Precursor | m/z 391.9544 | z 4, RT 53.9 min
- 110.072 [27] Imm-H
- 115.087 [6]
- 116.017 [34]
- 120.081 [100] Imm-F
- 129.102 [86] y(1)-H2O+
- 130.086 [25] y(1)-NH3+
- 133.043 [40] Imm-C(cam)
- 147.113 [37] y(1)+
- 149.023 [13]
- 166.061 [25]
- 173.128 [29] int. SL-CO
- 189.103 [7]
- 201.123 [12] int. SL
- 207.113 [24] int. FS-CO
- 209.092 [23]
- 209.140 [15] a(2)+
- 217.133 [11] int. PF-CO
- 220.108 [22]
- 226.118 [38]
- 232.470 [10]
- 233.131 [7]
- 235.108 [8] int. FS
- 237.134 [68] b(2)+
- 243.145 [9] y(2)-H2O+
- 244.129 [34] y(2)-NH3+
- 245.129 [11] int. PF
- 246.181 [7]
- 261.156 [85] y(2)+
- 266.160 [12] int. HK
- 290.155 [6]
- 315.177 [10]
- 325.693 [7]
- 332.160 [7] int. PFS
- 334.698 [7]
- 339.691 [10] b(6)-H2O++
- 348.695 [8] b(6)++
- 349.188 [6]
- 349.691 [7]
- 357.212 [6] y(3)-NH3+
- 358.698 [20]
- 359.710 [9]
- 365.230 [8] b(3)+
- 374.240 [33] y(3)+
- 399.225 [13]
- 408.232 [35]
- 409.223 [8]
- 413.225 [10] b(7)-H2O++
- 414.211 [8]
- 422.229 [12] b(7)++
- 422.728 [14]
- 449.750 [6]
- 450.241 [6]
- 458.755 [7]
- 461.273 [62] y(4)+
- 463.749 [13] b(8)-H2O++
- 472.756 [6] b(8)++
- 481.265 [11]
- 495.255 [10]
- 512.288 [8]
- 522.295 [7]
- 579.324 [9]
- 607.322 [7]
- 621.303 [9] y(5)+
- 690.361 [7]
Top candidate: VHKPFSFTC[Carbamidomethyl]SLNK
Conf.: 99%
Chemical formula: C71H109N19O19S
Calculated monoisotopic mass: 1563.7868 Da
From protein: Secreted protein (hcp, A0AAI8MNA1)
Protein's organism: Helicobacter cinaedi
Neutral mass: 1563.788 Da
Residues the ladder does not order: V1-H2, P4-S6

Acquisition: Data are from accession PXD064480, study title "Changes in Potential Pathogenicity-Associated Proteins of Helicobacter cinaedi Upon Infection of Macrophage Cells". This one is from Helicobacter cinaedi CCUG 18818 = ATCC BAA-847. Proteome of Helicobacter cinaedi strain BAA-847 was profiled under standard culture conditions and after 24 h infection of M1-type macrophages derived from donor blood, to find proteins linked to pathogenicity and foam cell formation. Conditions of this sample: strain: ATCC BAA-847. Proteins were subjected to digestion with trypsin. Run on Q Exactive HF.